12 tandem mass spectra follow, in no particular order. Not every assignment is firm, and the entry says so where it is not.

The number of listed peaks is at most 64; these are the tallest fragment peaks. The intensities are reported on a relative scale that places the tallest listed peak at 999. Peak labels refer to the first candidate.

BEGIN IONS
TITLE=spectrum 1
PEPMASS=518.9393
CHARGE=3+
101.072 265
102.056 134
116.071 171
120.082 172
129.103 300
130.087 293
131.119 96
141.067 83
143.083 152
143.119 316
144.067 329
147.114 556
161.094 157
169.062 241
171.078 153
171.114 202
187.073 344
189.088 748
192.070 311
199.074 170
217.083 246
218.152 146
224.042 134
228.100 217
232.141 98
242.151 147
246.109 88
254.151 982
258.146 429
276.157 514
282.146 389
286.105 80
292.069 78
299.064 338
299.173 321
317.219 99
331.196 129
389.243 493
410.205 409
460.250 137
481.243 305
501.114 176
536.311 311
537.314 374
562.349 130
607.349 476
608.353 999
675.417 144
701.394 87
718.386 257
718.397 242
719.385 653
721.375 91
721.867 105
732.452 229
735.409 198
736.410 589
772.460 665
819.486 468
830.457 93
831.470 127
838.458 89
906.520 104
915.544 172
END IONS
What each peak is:
282.15 → b3-NH3
299.17 → b3
143.12 → a2
101.07 → immonium Q
171.11 → b2
120.08 → immonium F
460.25 → y4
102.06 → immonium E
232.14 → y2
721.38 → y13^2
838.46 → y7
701.39 → y6
Possible identities:
* IGQGFDVHQLVEGR, probability 75%
Measured neutral mass: 1553.796 Da

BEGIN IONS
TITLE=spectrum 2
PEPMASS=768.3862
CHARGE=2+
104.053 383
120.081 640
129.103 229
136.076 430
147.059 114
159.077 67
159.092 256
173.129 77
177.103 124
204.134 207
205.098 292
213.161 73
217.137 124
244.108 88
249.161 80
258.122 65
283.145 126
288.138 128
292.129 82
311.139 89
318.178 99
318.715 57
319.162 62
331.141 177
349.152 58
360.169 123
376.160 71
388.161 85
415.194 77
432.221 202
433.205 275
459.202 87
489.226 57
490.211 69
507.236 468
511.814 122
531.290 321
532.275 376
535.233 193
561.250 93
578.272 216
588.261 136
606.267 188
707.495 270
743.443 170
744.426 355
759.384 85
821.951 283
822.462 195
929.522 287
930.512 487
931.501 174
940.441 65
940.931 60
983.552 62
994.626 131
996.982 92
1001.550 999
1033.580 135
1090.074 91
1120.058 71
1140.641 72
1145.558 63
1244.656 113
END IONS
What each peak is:
1001.55 → y9
120.08 → immonium F
930.51 → y8
507.24 → a5
532.28 → y5
744.43 → y7
205.10 → b2
433.21 → y4
159.09 → immonium W
129.10 → y1-H2O
578.27 → a6
204.13 → y2
535.23 → b5
606.27 → b6
331.14 → b4-H2O
588.26 → b6-H2O
177.10 → a2
1244.66 → y11
244.11 → internal GW
759.38 → parent-H2O^2
388.16 → internal GSGW
292.13 → b3
415.19 → y4-H2O
213.16 → internal LV
258.12 → internal WA
319.16 → y3
349.15 → b4
Possible identities:
* FGSGWAWLVVNN[Deamidated]GK, probability 85%
* FGSGWAWLVVN[Deamidated]NGK, probability 10%
Chemical formula: C73H102N18O19
Bond coverage: 10 of 13
Measured neutral mass: 1534.758 Da

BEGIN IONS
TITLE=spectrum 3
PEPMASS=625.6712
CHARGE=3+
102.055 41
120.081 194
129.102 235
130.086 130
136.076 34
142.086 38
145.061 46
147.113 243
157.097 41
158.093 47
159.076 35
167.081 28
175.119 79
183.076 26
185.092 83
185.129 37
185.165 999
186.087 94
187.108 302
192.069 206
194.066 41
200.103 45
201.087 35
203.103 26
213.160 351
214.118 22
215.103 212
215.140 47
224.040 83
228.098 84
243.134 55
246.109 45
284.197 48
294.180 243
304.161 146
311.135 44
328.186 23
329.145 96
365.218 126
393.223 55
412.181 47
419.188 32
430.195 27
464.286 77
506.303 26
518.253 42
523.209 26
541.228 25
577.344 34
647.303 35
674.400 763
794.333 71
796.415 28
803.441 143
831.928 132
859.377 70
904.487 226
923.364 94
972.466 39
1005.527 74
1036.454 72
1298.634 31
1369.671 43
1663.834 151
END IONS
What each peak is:
185.17 → a2
213.16 → b2
294.18 → y2
147.11 → y1
129.10 → y1-H2O
120.08 → immonium F
831.93 → y16^2
130.09 → y1-NH3
365.22 → y3
464.29 → y4
284.20 → b3
102.06 → immonium E
796.42 → y15^2
Possible identities:
* VIAN[Deamidated]AEGNRTTPSVVAFK, probability 45%
* VIANAEGN[Deamidated]RTTPSVVAFK, probability 35%
Measured neutral mass: 1873.992 Da

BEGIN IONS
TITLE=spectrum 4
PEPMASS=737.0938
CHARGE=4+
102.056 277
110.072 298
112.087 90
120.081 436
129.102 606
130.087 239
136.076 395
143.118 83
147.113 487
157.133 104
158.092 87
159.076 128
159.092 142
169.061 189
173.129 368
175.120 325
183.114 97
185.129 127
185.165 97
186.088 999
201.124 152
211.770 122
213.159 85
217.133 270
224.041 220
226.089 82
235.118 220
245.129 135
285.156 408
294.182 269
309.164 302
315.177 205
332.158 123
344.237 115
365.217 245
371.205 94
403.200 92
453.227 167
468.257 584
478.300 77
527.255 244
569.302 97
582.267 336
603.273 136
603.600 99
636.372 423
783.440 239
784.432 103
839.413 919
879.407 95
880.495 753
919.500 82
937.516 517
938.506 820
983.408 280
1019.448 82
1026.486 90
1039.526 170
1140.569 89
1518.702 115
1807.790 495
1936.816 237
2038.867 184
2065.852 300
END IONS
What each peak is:
880.50 → y8
129.10 → y1-H2O
1807.79 → b16
147.11 → y1
120.08 → immonium F
636.37 → y6
2065.85 → b18
110.07 → immonium H
983.41 → b9
102.06 → immonium E
294.18 → y2
365.22 → y3
527.26 → b5
130.09 → y1-NH3
783.44 → y7
1936.82 → b17
315.18 → b3
603.27 → b16^3
159.08 → b2
332.16 → internal PFS
1518.70 → b13
183.11 → y3^2
403.20 → internal PFSA
112.09 → immonium R-NH3
158.09 → b3^2
478.30 → y4
Possible identities:
* GTRPDTN[Ammonia-loss]EEIERHSSDEEPFSALAFK, probability 70%
Measured neutral mass: 2944.346 Da

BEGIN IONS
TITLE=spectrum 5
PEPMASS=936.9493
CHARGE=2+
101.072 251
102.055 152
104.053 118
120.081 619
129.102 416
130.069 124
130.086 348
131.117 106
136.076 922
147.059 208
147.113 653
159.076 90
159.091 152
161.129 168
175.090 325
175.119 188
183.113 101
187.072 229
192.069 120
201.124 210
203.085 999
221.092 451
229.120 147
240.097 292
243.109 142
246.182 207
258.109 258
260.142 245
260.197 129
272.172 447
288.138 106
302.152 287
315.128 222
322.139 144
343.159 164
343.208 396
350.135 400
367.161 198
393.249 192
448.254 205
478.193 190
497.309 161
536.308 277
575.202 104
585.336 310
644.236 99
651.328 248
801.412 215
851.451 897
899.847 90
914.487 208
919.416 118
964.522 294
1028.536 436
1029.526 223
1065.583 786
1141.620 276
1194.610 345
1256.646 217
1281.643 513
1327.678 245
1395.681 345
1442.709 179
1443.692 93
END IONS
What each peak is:
203.09 → b2-H2O
136.08 → immonium Y
851.45 → y7
1065.58 → y9
147.11 → y1
120.08 → immonium F
1281.64 → y11
221.09 → b2
129.10 → y1-H2O
350.14 → b3
130.09 → y1-NH3
240.10 → internal EQ-H2O
536.31 → y4
258.11 → internal EQ
101.07 → immonium Q
651.33 → y5
187.07 → internal GE
315.13 → internal GEQ
201.12 → internal IS
246.18 → y2
393.25 → y3
478.19 → b4
102.06 → immonium E
229.12 → internal LD
322.14 → a3
243.11 → internal QN
183.11 → internal IS-H2O
159.08 → internal GE-CO
Possible identities:
* YGEQNSETISLDE[Methyl]FVK, probability 90%
Chemical formula: C82H125N19O31
Bond coverage: 11 of 15
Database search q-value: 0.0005
Measured neutral mass: 1871.884 Da

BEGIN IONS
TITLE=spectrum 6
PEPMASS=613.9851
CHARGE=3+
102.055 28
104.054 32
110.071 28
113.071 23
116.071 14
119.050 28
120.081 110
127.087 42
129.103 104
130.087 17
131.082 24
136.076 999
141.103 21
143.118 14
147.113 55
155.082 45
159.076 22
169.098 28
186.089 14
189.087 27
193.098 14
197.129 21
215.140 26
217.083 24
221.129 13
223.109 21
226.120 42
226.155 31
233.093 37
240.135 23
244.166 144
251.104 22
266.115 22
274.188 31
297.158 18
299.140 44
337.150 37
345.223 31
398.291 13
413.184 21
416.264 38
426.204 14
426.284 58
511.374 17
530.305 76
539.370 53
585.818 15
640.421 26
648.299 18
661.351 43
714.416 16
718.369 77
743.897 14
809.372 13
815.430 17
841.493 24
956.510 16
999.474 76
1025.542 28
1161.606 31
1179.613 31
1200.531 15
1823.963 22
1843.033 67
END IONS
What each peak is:
718.37 → y7
530.31 → y5
999.47 → y10
426.28 → b4
539.37 → b5
661.35 → y6
127.09 → b2-NH3^2
416.26 → y4
104.05 → immonium M
1161.61 → b13-H2O
1179.61 → b13
345.22 → y3
274.19 → y2
1025.54 → b11
640.42 → b6
841.49 → b9
815.43 → y8
511.37 → a5
956.51 → b10
1200.53 → y13
398.29 → a4
Possible identities:
* RIGVLTSGGDS[Dehydrated]PGMNAAVR, probability 65%
* RIGVLTSGGD[Dehydrated]SPGMNAAVR, probability 25%
Measured neutral mass: 1838.933 Da

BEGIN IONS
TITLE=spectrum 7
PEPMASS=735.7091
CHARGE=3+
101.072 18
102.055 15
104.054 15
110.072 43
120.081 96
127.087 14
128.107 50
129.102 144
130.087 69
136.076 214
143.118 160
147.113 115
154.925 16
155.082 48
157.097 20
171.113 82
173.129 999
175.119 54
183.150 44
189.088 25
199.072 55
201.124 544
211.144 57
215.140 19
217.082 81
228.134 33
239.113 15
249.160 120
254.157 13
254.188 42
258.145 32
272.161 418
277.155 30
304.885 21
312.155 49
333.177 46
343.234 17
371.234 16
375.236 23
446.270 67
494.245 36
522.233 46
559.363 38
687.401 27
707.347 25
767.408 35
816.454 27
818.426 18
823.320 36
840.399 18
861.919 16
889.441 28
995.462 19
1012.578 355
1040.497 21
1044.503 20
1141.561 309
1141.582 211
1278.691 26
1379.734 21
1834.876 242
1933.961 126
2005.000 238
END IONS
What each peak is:
173.13 → a2
201.12 → b2
272.16 → b3
1012.58 → y9
1834.88 → y17
2005.00 → y19
143.12 → internal AV-CO
129.10 → internal VG-CO
1933.96 → y18
171.11 → internal AV
446.27 → y4
175.12 → y1
155.08 → internal GP
110.07 → immonium H
559.36 → y5
767.41 → y14^2
228.13 → internal AVG
889.44 → y16^2
816.45 → y7
687.40 → y6
1278.69 → y11
375.24 → y3
1379.73 → y12
157.10 → internal VG
101.07 → immonium Q
343.23 → a4
371.23 → b4
102.06 → immonium E
239.11 → internal TH
127.09 → internal GP-CO
Possible identities:
* SIAVGEDGPTHEPVEQLASLR, probability 99%
Chemical formula: C94H153N27O34
Bond coverage: 14 of 20
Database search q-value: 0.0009
Measured neutral mass: 2204.105 Da

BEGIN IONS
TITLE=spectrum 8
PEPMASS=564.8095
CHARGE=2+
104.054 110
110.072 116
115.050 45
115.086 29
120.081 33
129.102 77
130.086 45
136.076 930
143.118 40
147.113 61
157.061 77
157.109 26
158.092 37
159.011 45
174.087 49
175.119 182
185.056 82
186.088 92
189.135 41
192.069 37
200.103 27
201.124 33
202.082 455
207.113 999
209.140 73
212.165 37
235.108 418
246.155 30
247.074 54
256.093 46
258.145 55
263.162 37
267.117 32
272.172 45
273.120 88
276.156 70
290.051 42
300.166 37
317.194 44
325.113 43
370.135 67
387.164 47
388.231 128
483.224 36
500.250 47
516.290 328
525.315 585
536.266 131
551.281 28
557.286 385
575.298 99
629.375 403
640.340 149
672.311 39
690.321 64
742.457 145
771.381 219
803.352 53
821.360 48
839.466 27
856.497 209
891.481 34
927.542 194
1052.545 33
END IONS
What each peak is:
202.08 → b2
629.38 → y5
516.29 → y4
856.50 → y7
927.54 → y8
742.46 → y6
388.23 → y3
273.12 → b3
185.06 → b2-NH3
370.14 → b4-NH3
174.09 → a2
387.16 → b4
500.25 → b5
256.09 → b3-NH3
317.19 → y2
189.14 → y1
300.17 → y2-NH3
483.22 → b5-NH3
Possible identities:
* SNANLLQAQR[Methyl], probability 55%
Measured neutral mass: 1127.604 Da

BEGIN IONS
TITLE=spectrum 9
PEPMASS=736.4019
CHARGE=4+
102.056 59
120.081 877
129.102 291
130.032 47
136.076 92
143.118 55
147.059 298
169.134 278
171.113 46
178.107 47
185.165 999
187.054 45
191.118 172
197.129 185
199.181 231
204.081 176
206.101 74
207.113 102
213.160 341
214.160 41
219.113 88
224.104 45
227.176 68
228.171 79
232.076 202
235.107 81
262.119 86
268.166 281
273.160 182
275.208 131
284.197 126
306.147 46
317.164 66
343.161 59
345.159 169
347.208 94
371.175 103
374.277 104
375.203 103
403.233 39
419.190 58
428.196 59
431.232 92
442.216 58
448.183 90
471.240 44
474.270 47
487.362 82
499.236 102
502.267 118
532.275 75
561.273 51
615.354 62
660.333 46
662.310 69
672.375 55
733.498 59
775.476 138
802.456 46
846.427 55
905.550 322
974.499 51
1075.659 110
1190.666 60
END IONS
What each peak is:
185.17 → a2
120.08 → immonium F
213.16 → b2
905.55 → y8
129.10 → y1-H2O
275.21 → y2
284.20 → b3
1075.66 → y10
374.28 → y3
448.18 → internal AFND
487.36 → y4
733.50 → y6
102.06 → immonium E
343.16 → internal NDI
419.19 → internal GDFV
660.33 → b6
Possible identities:
* VIAFNDIVKGEISFESDGIGDFVIVKK picked at isotope +3, probability 90%
Chemical formula: C136H215N31O41
Bond coverage: 9 of 26
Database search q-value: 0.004
Measured neutral mass: 2941.578 Da (M+3 peak)

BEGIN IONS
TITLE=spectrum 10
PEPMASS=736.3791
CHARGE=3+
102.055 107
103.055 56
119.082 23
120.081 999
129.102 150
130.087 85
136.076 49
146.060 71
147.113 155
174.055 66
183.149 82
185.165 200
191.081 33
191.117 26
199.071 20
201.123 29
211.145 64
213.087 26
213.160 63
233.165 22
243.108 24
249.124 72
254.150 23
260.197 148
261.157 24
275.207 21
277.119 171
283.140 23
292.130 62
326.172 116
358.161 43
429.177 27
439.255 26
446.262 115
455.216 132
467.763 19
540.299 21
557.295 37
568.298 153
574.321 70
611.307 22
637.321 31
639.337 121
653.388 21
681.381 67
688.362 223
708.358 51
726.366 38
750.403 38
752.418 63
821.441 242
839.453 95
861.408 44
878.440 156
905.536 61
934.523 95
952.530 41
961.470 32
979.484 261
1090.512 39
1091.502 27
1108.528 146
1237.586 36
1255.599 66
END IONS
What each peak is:
120.08 → immonium F
979.48 → y8
821.44 → b8-H2O
688.36 → y6
277.12 → internal FE
878.44 → y7
147.11 → y1
568.30 → b5
129.10 → y1-H2O
260.20 → y2
1108.53 → y9
455.22 → internal PLDE
639.34 → internal PLDEIA
326.17 → internal PLD
446.26 → y4
102.06 → immonium E
839.45 → b8
934.52 → b9-H2O
130.09 → y1-NH3
183.15 → a2
249.12 → internal FE-CO
574.32 → y5
681.38 → b6
1255.60 → y10
211.15 → b2
752.42 → b7
292.13 → internal TW[Trp->Kynurenin]
861.41 → y7-NH3
358.16 → internal LDE
952.53 → b9
1090.51 → y9-H2O
557.30 → y5-NH3
1237.59 → y10-H2O
961.47 → y8-H2O
201.12 → internal SI
1091.50 → y9-NH3
429.18 → internal NQGE
439.26 → b4
243.11 → internal NQ
653.39 → a6
Possible identities:
* LPLDEIASIFETW[Trp->Kynurenin]NQGELK, probability 90%
Chemical formula: C100H155N23O33
Bond coverage: 15 of 18
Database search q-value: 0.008
Measured neutral mass: 2206.115 Da

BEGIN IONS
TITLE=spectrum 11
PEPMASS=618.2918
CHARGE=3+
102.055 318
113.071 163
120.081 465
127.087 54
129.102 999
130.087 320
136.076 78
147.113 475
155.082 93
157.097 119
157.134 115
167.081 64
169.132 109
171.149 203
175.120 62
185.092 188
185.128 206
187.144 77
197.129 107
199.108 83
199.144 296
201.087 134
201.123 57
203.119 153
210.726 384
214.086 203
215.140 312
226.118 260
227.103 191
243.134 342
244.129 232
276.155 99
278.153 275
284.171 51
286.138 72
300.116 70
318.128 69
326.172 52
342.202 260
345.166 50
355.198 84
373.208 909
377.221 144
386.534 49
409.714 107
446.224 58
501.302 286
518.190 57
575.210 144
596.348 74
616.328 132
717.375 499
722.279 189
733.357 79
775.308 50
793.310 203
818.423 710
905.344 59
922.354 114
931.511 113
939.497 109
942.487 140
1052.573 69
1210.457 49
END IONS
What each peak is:
129.10 → y1-H2O
373.21 → y3
818.42 → y7
717.38 → y6
147.11 → y1
120.08 → immonium F
130.09 → y1-NH3
102.06 → immonium E
501.30 → y4
793.31 → b8
722.28 → b7
575.21 → b6
616.33 → y5
922.35 → b9
931.51 → y8
409.71 → y7^2
276.16 → y2
355.20 → y3-H2O
300.12 → internal TTD-H2O
318.13 → internal TTD
446.22 → internal TTDK
775.31 → b8-H2O
Possible identities:
* GMTTSD[Dehydrated]FAEITTDKPEK, probability 35%
* GMT[Dehydrated]TSDFAEITTDKPEK, probability 20%
* GMTT[Dehydrated]SDFAEITTDKPEK, probability 20%
* GMTTS[Dehydrated]DFAEITTDKPEK, probability 10%
Measured neutral mass: 1851.854 Da

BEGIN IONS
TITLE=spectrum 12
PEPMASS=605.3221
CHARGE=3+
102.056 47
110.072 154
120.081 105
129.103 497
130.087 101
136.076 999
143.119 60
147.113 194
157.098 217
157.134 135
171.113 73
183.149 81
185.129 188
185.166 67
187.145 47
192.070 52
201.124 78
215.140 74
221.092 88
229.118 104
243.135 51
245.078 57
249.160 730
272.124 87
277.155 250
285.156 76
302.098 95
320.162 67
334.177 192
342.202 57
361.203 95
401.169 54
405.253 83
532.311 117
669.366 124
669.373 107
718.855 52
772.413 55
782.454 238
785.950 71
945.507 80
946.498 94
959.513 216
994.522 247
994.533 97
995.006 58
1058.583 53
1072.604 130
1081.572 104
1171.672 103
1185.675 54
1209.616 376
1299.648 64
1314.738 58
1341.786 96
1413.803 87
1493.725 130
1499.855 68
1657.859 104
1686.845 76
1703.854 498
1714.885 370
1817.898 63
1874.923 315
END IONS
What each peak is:
129.10 → a2
1714.89 → y15
157.10 → b2
959.51 → y8
147.11 → y1
1072.60 → y9
532.31 → y4
1657.86 → y14
130.09 → y1-NH3
302.10 → internal GDE
1413.80 → y12
272.12 → b3
1314.74 → y11
342.20 → internal VEI
401.17 → b4
1185.68 → y10
102.06 → immonium E
Possible identities:
* VGDEVEIIGLQD[Methyl]E[Methyl]NKK, probability 55%
* VGDEVE[Methyl]IIGLQDE[Methyl]NKK, probability 20%
* VGDEVEIIGLQD[Methyl]ENK[Methyl]K, probability 5%
Measured neutral mass: 1812.944 Da

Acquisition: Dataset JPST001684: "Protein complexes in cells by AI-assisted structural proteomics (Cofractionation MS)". Origin (species): Bacillus subtilis subsp. subtilis str. 168. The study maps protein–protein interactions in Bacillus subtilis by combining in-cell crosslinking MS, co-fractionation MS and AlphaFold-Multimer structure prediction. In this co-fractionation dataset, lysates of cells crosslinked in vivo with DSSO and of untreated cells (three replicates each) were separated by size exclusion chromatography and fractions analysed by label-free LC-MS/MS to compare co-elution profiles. The protein sample was treated with trypsin for digestion. Which instrument? Q Exactive.